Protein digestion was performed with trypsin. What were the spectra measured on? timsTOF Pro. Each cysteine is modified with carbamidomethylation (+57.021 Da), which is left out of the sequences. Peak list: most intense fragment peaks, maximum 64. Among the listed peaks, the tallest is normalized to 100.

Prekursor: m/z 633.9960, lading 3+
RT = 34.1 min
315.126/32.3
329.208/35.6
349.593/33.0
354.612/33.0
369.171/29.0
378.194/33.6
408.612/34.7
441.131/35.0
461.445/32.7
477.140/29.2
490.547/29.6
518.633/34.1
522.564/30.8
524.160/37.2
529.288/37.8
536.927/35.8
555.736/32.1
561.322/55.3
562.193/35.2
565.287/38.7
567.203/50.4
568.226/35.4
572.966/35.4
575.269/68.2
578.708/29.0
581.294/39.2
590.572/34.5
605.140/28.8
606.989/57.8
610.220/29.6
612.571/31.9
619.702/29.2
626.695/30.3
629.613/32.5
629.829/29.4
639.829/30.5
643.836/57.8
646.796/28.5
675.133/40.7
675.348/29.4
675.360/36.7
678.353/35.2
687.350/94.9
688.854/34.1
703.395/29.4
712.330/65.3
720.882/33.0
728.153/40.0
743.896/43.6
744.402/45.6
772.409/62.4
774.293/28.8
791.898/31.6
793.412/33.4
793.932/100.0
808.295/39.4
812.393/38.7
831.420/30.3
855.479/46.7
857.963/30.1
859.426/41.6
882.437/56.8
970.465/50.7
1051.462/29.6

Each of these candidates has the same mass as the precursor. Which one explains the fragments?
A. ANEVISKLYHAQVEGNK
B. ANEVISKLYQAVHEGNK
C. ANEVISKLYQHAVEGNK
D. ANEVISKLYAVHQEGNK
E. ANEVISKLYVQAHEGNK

The peptide is ANEVISKLYAVHQEGNK (D). Ion matches (b and y): 7 for A, 7 for B, 7 for C, 9 for D and 7 for E.

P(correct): 99%
Matched peaks: b3 at 315.126; y14^3+ at 529.288; y5 at 575.269; y11^2+ at 643.836; y12-H2O^2+ at 678.353; y12^2+ at 687.350; y6 at 712.330; y13^2+ at 743.896; y13^2+ isotope at 744.402; b14^2+ at 791.898; b8 at 855.479; y15^2+ at 857.963; y8 at 882.437